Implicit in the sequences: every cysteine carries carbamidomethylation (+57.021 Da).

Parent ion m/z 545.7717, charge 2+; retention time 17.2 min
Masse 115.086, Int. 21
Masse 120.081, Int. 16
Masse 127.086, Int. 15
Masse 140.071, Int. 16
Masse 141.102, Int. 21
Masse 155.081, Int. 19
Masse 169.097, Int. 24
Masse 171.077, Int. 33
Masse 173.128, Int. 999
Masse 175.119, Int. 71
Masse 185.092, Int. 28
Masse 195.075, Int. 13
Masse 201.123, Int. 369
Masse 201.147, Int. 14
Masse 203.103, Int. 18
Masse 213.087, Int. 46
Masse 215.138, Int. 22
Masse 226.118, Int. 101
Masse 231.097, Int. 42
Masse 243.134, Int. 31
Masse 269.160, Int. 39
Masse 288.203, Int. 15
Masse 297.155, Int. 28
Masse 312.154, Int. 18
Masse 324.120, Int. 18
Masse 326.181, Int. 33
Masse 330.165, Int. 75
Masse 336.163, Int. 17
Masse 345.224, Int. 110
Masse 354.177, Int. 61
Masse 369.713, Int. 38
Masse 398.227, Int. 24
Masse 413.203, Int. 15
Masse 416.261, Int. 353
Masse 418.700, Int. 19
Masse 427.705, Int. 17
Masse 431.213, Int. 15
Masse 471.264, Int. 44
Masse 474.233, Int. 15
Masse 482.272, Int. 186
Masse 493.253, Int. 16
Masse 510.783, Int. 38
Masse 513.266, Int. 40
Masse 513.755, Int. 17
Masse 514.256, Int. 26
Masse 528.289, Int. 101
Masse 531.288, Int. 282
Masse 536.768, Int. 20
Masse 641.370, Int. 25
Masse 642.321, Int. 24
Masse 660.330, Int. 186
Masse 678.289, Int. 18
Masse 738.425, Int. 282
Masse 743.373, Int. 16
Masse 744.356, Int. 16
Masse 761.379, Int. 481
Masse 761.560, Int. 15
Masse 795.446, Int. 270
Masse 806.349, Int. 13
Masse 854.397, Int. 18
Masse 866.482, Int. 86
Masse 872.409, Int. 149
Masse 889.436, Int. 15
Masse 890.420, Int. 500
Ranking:
1) SLETELQDR (confidence 99%)
Elemental formula: C44H75N13O19 | Theoretical neutral mass: 1089.5302 Da | Precursor mass error: -1.3 ppm | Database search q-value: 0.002 | Source protein: RIKEN cDNA A630001G21 gene like (A630001G21Rikl, D4ACI5) | Location: 155-163 | Taxon: Rattus norvegicus | Precursor neutral mass: 1089.529 Da
Ions assigned:
Masse 115.086, Int. 21 (none)
Masse 120.081, Int. 16 (none)
Masse 127.086, Int. 15 (none)
Masse 140.071, Int. 16 (none)
Masse 141.102, Int. 21 (none)
Masse 155.081, Int. 19 (none)
Masse 169.097, Int. 24 (none)
Masse 171.077, Int. 33 (none)
Masse 173.128, Int. 999 (a2)
Masse 175.119, Int. 71 (y1)
Masse 185.092, Int. 28 (none)
Masse 195.075, Int. 13 (none)
Masse 201.123, Int. 369 (b2)
Masse 201.147, Int. 14 (none)
Masse 203.103, Int. 18 (ET-CO internal)
Masse 213.087, Int. 46 (ET-H2O internal)
Masse 215.138, Int. 22 (LE-CO internal)
Masse 226.118, Int. 101 (none)
Masse 231.097, Int. 42 (ET internal)
Masse 243.134, Int. 31 (LE internal)
Masse 269.160, Int. 39 (none)
Masse 288.203, Int. 15 (none)
Masse 297.155, Int. 28 (none)
Masse 312.154, Int. 18 (b3-H2O)
Masse 324.120, Int. 18 (none)
Masse 326.181, Int. 33 (none)
Masse 330.165, Int. 75 (b3)
Masse 336.163, Int. 17 (none)
Masse 345.224, Int. 110 (none)
Masse 354.177, Int. 61 (none)
Masse 369.713, Int. 38 (none)
Masse 398.227, Int. 24 (none)
Masse 413.203, Int. 15 (b4-H2O)
Masse 416.261, Int. 353 (none)
Masse 418.700, Int. 19 (none)
Masse 427.705, Int. 17 (none)
Masse 431.213, Int. 15 (b4)
Masse 471.264, Int. 44 (none)
Masse 474.233, Int. 15 (none)
Masse 482.272, Int. 186 (none)
Masse 493.253, Int. 16 (y8-H2O(2+))
Masse 510.783, Int. 38 (none)
Masse 513.266, Int. 40 (none)
Masse 513.755, Int. 17 (none)
Masse 514.256, Int. 26 (y4-NH3)
Masse 528.289, Int. 101 (none)
Masse 531.288, Int. 282 (y4)
Masse 536.768, Int. 20 (prec-H2O(2+))
Masse 641.370, Int. 25 (none)
Masse 642.321, Int. 24 (y5-H2O)
Masse 660.330, Int. 186 (y5)
Masse 678.289, Int. 18 (none)
Masse 738.425, Int. 282 (none)
Masse 743.373, Int. 16 (y6-H2O)
Masse 744.356, Int. 16 (y6-NH3)
Masse 761.379, Int. 481 (y6)
Masse 761.560, Int. 15 (none)
Masse 795.446, Int. 270 (none)
Masse 806.349, Int. 13 (none)
Masse 854.397, Int. 18 (none)
Masse 866.482, Int. 86 (none)
Masse 872.409, Int. 149 (y7-H2O)
Masse 889.436, Int. 15 (none)
Masse 890.420, Int. 500 (y7)

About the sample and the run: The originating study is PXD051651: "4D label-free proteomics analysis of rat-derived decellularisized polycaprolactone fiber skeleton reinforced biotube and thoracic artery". Sample source (organism): Rattus norvegicus. Sample details: material: decellularized polycaprolactone fiber reinforced biotube. The protein sample was treated with trypsin for digestion. The instrument in this experiment was Orbitrap Fusion; ions were fragmented by HCD.